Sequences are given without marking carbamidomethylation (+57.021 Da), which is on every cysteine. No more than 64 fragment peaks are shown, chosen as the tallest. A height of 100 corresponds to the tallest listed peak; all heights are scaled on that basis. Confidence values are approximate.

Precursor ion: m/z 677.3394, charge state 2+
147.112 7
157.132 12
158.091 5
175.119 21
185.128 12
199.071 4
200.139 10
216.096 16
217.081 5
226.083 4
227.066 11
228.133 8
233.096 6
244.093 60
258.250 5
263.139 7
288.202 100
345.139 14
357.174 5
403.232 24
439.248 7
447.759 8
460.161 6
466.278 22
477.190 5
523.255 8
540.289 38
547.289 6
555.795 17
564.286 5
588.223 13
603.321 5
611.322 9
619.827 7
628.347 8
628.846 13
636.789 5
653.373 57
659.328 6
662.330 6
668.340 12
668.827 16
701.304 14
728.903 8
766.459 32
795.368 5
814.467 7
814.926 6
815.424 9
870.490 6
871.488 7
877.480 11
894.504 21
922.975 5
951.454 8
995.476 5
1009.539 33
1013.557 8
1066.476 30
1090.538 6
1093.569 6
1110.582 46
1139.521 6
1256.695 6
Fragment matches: y1 +R at 175.119, y2 +I at 288.202, y3 +D at 403.232, y4 +H at 540.289, y5 +L at 653.373, y6 +I at 766.459, y7 +Q at 894.504, y7^2+ at 447.759, y8 +D at 1009.539, y9 +T at 1110.582, y9^2+ at 555.795, y10^2+ +Q at 619.827, b2 +DQ at 244.093, b3 +T at 345.139, b4 +D at 460.161, b5 +Q at 588.223, b6 +I at 701.304, b8 +LH at 951.454, b9 +D at 1066.476, y1-NH3 at 158.091, y4-NH3 at 523.255, y7-NH3 at 877.480, y7-NH3^2+ at 439.248, y9-NH3 at 1093.569, y9-NH3^2+ at 547.289, y10-NH3^2+ at 611.322, b2-H2O at 226.083, b2-NH3 at 227.066, a2 at 216.096, p-H2O^2+ at 668.340, p-NH3^2+ at 668.827, internal TD-H2O at 199.071, internal TD at 217.081, internal DQI at 357.174
Leading candidate: DQTDQILHDIR (99%)
Elemental formula: C56H92N18O21; Precursor error: -3.1 ppm; Bonds covered: 10 of 10; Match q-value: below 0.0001; Neutral mass: 1352.664 Da; Order not shown by the fragments: none

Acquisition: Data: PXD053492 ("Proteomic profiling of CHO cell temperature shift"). Sample organism: Cricetulus griseus. Digestion was done with trypsin. Setup: Orbitrap Eclipse, HCD.